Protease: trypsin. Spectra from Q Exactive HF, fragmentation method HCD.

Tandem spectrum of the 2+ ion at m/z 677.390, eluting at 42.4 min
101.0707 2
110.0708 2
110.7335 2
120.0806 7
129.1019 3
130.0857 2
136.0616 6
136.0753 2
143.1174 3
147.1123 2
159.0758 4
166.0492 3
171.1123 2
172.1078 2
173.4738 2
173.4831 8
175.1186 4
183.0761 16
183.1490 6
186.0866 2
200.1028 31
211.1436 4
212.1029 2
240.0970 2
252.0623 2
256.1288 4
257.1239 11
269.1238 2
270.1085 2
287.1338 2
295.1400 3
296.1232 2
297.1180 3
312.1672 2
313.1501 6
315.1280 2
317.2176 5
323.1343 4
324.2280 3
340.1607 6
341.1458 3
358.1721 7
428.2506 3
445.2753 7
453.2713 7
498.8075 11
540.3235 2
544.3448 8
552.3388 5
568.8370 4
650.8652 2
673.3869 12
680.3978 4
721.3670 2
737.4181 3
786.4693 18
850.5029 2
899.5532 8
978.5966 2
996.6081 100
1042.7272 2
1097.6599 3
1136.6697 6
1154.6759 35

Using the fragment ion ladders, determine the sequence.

Precursor m/z 677.390, charge 2+, neutral mass 1352.765 Da.

Start at 19.018 (water plus a proton) and follow the y series from the C-terminus:
y1 147.1123: +128.0945 = K
y3 317.2176: +170.1053 = maybe A + V, or G + L/I; order not shown
y4 445.2753: +128.0577 = Q
y5 544.3448: +99.0695 = V
y6 673.3869: +129.0421 = E
y7 786.4693: +113.0824 = L/I
y8 899.5532: +113.0839 = L/I
y9 996.6081: +97.0549 = P
y10 1097.6599: +101.0518 = T
y11 1154.6759: +57.0160 = G
The gap from the last y ion to the whole peptide (MH+) is 199.10, which corresponds to maybe A + Q; order not shown

b ladder (N-terminus first), start = proton (1.007):
b2 200.1028: +199.0955 = maybe A + Q; order not shown
b3 257.1239: +57.0211 = G
b4 358.1721: +101.0482 = T

What the steps support is (199.0955 Da)GTPLLEVQ(170.1053 Da)K; they leave the rest open. Leu and Ile weigh the same, so both are written L.

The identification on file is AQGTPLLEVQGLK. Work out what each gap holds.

AQ weighs 199.096, for the gap of 199.0955.
GL weighs 170.106, for the gap of 170.1053.
Total: 1352.766 Da calculated, 1352.765 Da from the precursor.

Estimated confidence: firm
Identified fragments: 996.6081 is y9; 1154.6759 is y11; 200.1028 is b2; 786.4693 is y7; 183.0761 is b2-17; 673.3869 is y6; 498.8075 is y9^2; 257.1239 is b3; 544.3448 is y5; 899.5532 is y8; 453.2713 is PLLE internal; 358.1721 is b4; 445.2753 is y4; 1136.6697 is y11-18; 183.1490 is PL-28 internal; 340.1607 is b4-18; 317.2176 is y3; 552.3388 is PLLEV internal; 568.8370 is y11-18^2; 680.3978 is PLLEVQ internal; 211.1436 is PL internal; 159.0758 is GT internal; 256.1288 is GTP internal; 341.1458 is b4-17; 129.1019 is y1-18; 428.2506 is y4-17; 1097.6599 is y10; 324.2280 is PLL internal; 143.1174 is GL-28 internal; 240.0970 is b3-17; 172.1078 is a2; 130.0857 is y1-17; 147.1123 is y1; 269.1238 is QGT-18 internal; 171.1123 is GL internal; 287.1338 is QGT internal; 186.0866 is QG internal; 978.5966 is y9-18; 101.0707 is immonium Q; 540.3235 is y10-18^2